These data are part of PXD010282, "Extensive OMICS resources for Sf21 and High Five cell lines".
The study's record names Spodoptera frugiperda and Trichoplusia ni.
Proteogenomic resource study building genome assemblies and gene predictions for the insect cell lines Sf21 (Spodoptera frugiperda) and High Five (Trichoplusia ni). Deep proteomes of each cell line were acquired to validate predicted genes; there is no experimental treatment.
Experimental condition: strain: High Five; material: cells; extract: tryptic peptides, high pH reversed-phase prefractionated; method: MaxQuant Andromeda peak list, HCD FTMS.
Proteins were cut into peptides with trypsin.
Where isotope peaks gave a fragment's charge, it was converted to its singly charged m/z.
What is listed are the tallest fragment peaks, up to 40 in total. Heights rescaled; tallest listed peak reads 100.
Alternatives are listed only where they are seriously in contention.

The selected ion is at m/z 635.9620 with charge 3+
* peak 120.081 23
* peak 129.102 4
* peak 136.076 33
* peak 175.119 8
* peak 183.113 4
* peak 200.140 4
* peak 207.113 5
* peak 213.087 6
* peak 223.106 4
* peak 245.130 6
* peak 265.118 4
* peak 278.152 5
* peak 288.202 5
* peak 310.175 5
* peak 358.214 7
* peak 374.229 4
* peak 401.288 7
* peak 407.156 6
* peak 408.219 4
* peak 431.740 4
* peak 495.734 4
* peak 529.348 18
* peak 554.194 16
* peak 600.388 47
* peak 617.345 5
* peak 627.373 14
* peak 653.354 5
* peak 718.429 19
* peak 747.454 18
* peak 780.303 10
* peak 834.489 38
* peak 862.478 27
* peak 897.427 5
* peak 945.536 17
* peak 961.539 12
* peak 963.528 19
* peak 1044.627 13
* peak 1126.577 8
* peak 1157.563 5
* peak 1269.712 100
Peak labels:
120.081	immonium F
136.076	immonium Y
175.119	y1
288.202	y2
374.229	y6++
401.288	y3
407.156	b3
529.348	y4
554.194	b4
600.388	y5
747.454	y6
834.489	y7
963.528	y8
1126.577	y9
Putative peptide: YQDM(+15.99)PEYESFAQLLR
P(correct): 99%
Alternative assignments: none
Mods: oxidation on M4 | Elemental formula: C85H124N20O28S | Monoisotopic mass: 1904.8615 Da | Error: +1.4 ppm | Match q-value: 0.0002 | Neutral mass: 1904.864 Da | Order taken from the database: Y1-D3, P5-E6